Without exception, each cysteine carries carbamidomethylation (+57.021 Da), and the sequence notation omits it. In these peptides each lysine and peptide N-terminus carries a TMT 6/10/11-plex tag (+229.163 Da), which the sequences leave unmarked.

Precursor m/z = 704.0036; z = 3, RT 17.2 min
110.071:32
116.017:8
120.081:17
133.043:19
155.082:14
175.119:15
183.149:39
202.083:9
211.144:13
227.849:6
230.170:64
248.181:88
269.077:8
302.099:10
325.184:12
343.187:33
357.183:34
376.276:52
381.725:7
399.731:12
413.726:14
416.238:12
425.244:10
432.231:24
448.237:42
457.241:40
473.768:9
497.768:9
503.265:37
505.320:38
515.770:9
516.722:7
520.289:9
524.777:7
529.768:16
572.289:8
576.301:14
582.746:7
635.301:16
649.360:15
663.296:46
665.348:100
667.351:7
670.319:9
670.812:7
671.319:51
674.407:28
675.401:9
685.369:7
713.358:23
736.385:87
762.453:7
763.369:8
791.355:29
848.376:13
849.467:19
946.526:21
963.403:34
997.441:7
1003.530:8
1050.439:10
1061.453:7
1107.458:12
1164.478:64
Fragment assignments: {"immonium C(cam)": 133.043, "int. GP": 155.082, "int. PL-28": 183.149, "int. SGG": 202.083, "int. PL": 211.144, "tag ion": 230.170, "int. GGPL": 325.184, "y1": 376.276, "y5-18^2+": 416.238, "y5^2+": 425.244, "b2": 432.231, "y6^2+": 473.768, "b3": 503.265, "y2": 505.320, "a4": 635.301, "b4": 663.296, "y3": 665.348, "y4": 736.385, "b5": 791.355, "b6": 848.376, "y5": 849.467, "y6": 946.526, "b7": 963.403, "y7": 1003.530, "b8": 1050.439, "b9": 1107.458, "b10": 1164.478}
Top hit: SDACQGDSGGPLACEK (prob. 99%)
Chemical formula: C79[13C]8H142N22[15N]2O32S2; Matched intensity: 56%; Bond coverage: 14 of 15; Taxon: Homo sapiens; Observed mass: 2108.989 Da; Order not shown by the fragments: S1-D2

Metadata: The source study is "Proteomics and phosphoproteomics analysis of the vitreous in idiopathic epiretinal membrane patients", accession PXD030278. The sample derives from Homo sapiens. The sample: material: vitreous humor. The protease used was trypsin. Spectra from Orbitrap Exploris 480, fragmentation method HCD.